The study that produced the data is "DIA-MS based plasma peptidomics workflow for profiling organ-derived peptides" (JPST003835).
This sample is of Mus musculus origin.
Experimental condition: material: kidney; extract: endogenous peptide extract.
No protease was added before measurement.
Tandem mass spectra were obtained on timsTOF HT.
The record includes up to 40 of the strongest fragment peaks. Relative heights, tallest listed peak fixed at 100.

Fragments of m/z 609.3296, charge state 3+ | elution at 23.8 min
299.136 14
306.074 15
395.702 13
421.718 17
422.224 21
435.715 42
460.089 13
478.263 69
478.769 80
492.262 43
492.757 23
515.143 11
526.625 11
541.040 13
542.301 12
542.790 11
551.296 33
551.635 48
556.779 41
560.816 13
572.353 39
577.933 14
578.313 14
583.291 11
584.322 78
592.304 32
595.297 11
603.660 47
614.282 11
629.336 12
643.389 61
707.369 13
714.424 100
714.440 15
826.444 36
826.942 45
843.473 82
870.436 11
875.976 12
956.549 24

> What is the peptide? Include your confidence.
MRQKYYIEAAARGLVG
Assignment confidence: very strong
Lower-ranked matches: none in contention

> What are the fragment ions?
435.715,b6 2+
492.262,b7 2+
556.779,b8 2+
572.353,y6
583.291,b9-H2O 2+
592.304,b9 2+
603.660,p-NH3 3+
643.389,y7
707.369,b5
714.424,y8
826.444,b14 2+
826.942,b14 2+ 13C
843.473,y9
870.436,b6
875.976,b15 2+
956.549,y10